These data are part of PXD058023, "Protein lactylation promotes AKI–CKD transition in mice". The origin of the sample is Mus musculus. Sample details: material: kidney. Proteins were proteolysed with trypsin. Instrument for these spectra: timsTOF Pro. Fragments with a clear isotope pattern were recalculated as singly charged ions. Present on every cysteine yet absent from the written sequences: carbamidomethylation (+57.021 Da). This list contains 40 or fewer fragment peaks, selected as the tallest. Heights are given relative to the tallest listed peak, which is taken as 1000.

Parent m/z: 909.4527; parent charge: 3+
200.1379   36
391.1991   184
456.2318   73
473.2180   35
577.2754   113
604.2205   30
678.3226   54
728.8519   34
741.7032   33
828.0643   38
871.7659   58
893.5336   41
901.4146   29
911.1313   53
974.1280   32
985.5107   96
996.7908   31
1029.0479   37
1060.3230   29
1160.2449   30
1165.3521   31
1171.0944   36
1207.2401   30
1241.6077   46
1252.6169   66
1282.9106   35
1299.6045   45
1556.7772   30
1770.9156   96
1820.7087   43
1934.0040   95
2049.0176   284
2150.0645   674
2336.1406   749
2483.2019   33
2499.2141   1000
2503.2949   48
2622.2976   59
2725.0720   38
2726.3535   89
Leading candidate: NIYWTDYTLETIEVSK(hib)IDGSHR
Confidence in the match: 0.35
Precursor neutral mass: 2725.336 Da
Ions assigned:
200.14 → a2
391.20 → b3
456.23 → y4
577.28 → b4
678.32 → b5
985.51 → y8
1241.61 → y20-17(2+)
1299.60 → b10
1556.78 → y13
1770.92 → y15
1934.00 → y16
2049.02 → y17
2150.06 → y18
2336.14 → y19
2499.21 → y20